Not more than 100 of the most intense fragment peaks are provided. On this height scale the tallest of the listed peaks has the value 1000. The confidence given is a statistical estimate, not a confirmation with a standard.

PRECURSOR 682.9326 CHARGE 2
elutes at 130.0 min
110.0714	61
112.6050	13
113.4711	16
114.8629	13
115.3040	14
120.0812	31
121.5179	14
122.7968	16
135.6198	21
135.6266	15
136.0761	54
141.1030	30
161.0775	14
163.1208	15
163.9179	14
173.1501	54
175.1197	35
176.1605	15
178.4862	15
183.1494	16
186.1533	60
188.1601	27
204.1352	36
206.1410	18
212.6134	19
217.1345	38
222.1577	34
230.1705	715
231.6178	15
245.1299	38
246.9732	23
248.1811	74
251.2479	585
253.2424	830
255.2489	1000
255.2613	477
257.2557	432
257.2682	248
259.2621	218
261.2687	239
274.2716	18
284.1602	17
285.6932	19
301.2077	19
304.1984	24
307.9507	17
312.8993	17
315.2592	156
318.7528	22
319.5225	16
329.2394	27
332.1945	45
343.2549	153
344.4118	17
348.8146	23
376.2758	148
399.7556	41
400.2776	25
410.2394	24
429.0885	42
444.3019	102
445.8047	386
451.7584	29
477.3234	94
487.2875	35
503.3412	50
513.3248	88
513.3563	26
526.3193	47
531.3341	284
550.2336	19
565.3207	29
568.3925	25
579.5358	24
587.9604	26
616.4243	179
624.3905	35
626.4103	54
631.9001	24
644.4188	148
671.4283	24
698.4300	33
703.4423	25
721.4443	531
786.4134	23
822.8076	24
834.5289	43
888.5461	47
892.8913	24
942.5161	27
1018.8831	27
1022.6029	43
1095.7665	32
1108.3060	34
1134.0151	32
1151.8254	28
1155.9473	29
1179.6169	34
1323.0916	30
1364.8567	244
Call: [TMT6plex]-LTSLPFTK[TMT6plex]
Posterior probability: 99%
Competing matches: none
Modified residues: a TMT 6/10/11-plex tag on the N-terminus and a TMT 6/10/11-plex tag on K8; Calculated mass: 1363.8481 Da; Error: +1.9 ppm; Matched intensity: 33%; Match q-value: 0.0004; Source protein: Nuclear transport factor 2 (A0A3Q2CHV6); Protein's organism: Cyprinodon variegatus; Residues whose order the peaks leave open: none
Fragment matches:
mz,ion
230.1705,intact tag
721.4443,y4
531.3341,b3
1364.8567,p
616.4243,a4
315.2592,a1
343.2549,b1
644.4188,b4
376.2758,y1
444.3019,b2
477.3234,y2
513.3248,b3-H2O
626.4103,b4-H2O
503.3412,a3
888.5461,b6
834.5289,y5
1022.6029,y7
624.3905,y3
120.0812,Imm-F

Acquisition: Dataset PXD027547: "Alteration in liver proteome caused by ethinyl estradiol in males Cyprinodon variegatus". This one is from Cyprinodon variegatus. Cleavage enzyme: trypsin. Recorded on LTQ Orbitrap Elite.